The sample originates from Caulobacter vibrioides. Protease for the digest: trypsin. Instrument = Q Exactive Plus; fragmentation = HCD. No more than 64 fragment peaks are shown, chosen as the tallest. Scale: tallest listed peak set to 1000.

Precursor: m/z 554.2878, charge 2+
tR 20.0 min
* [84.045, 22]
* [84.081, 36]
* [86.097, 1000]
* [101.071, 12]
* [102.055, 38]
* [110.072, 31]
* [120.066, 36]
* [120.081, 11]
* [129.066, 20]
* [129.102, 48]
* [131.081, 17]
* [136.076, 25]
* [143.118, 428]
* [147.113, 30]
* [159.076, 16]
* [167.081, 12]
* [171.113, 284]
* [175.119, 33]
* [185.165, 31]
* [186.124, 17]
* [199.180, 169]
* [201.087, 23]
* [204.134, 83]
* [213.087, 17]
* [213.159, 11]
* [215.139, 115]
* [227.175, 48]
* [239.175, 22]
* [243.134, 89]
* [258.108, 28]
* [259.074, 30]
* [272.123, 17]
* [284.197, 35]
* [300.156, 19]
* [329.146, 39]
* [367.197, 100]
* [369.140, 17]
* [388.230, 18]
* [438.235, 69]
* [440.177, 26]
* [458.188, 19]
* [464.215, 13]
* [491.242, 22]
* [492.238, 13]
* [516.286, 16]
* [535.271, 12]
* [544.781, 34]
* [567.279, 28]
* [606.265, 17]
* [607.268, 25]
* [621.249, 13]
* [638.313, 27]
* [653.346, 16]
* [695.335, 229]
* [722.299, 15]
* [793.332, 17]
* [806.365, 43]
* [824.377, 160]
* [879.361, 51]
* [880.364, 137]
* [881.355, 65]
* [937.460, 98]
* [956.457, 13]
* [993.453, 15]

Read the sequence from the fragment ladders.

Charge 2+ and m/z 554.2878 put the neutral mass of the precursor at 1106.561 Da.

The y-ion series, read from the C-terminus, with a start of 19.018 (water plus a proton):
y1 147.113: +128.095 = K
y2 204.134: +57.021 = G
y3 367.197: +163.063 = Y
y4 438.235: +71.038 = A
y5 567.279: +129.044 = E
y6 638.313: +71.034 = A
y7 695.335: +57.022 = G
y8 824.377: +129.042 = E
y9 937.460: +113.083 = L/I
From: last y ion; to: whole peptide (MH+); difference: 170.11 = possibly A + V, or G + L/I (order not shown)

Reading from the N-terminal end, the b series starts at a proton (1.007):
b2 171.113: +170.106 = possibly A + V, or G + L/I (order not shown)
b3 284.197: +113.084 = L/I

Combined: <gap 170.106>LEGAEAYGK. These steps give only the mass of each gap. Any L could be I.

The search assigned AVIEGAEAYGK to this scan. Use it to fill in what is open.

170.106 Da is AV, whose residues add up to 170.106.
The peptide's calculated mass is 1106.561 Da.

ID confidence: very strong
Marked peaks: 84.045: Imm-E-18, 84.081: Imm-K-17, 86.097: Imm-L/I, 101.071: int. GA-28, 102.055: Imm-E, 129.066: int. GA, 129.102: y1-18, 136.076: Imm-Y, 143.118: a2, 147.113: y1, 171.113: b2, 185.165: int. VI-28, 186.124: y2-18, 201.087: int. AE, 204.134: y2, 213.159: int. VI, 215.139: int. IE-28, 243.134: int. IE, 258.108: int. EGA, 272.123: int. AEA, 284.197: b3, 300.156: int. IEG, 329.146: int. GAEA, 367.197: y3, 438.235: y4, 567.279: y5, 638.313: y6, 695.335: y7, 806.365: y8-18, 824.377: y8, 937.460: y9
Probable co-eluting peptide: EM(+15.99)VAM(+15.99)LSDTHQAAAR, 3+, precursor 554.92. Ions: 175.119: y1, 388.230: y4, 516.286: y5, 653.346: y6, 956.457: y9